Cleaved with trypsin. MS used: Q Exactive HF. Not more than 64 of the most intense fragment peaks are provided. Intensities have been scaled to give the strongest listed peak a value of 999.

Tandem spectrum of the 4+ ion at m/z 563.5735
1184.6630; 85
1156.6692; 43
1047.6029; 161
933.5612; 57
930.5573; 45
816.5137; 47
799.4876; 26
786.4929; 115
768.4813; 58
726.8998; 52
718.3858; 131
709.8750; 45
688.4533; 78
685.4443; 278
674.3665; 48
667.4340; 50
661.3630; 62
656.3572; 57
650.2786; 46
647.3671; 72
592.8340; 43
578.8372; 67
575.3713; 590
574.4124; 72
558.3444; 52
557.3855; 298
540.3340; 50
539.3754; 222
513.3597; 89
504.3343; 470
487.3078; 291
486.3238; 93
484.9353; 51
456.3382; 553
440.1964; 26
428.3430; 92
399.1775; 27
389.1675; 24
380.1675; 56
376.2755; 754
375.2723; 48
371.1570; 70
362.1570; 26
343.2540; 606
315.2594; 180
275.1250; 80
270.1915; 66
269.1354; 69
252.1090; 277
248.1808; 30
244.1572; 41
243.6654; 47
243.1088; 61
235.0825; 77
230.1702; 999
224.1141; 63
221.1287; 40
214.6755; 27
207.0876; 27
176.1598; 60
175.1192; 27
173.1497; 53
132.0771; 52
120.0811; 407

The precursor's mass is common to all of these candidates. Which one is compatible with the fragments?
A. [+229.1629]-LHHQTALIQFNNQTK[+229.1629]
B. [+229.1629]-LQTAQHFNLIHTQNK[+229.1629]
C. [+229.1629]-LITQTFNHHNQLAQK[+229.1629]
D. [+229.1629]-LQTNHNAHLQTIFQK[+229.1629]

Chosen: C ([+229.1629]-LITQTFNHHNQLAQK[+229.1629]).

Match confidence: 0.99
Labelled peaks:
mz,ion
376.28,y1
504.33,y2
575.37,y3
688.45,y4
816.51,y5
930.56,y6
343.25,b1
456.34,b2
557.39,b3
685.44,b4
786.49,b5
933.56,b6
1047.60,b7
1184.66,b8
592.83,b8²⁺
661.36,b9²⁺
718.39,b10²⁺
486.32,y2-H2O
487.31,y2-NH3
244.16,y2-NH3²⁺
558.34,y3-NH3
799.49,y5-NH3
539.38,b3-H2O
667.43,b4-H2O
768.48,b5-H2O
709.88,b10-NH3²⁺
315.26,a1
428.34,a2
1156.67,a8
224.11,int(NH-CO)
243.11,int(NQ)
252.11,int(NH)
275.13,int(HH)
380.17,int(HNQ)
389.17,int(NHH)
399.18,int(FNH)
120.08,imm(F)
230.17,intact tag